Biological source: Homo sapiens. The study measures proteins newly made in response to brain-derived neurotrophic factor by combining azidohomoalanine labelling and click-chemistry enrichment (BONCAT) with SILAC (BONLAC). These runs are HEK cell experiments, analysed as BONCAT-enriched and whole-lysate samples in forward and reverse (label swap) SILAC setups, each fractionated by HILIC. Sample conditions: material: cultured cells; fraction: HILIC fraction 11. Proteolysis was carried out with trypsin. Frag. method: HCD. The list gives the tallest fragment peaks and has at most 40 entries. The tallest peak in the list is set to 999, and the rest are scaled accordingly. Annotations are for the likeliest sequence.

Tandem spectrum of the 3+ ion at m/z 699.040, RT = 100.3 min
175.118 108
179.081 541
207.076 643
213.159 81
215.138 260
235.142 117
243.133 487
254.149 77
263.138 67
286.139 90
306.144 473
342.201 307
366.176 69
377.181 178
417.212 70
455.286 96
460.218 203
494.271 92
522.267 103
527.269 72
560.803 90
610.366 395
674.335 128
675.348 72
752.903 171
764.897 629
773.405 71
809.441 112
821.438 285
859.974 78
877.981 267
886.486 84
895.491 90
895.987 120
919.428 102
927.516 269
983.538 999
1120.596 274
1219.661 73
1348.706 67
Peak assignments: 175.118 y1, 527.269 y4, 674.335 y5, 773.405 y6, 886.486 y7, 983.538 y8, 1120.596 y9, 560.803 y9^2, 1219.661 y10, 1348.706 y11, 752.903 y13^2, 809.441 y14^2, 859.974 y15^2, 895.491 y16^2, 207.076 b1, 306.144 b2, 377.181 b3, 460.218 b4-H2O, 179.081 a1, 213.159 int. LV, 215.138 int. TL, 286.139 int. GVE, 366.176 int. EVH, 895.987 y16^2 isotope
Match: [Carbamyl]-YVATLGVEVHPLVFHTNR
Reliability: 99%
Next best: none found
Modified residues: carbamylation on the N-terminus; Chemical formula: C96H147N27O26; Theoretical neutral mass: 2094.1011 Da; Bond coverage: 14 of 17; Order not fixed by the main ion series: G6-V7, H15-N17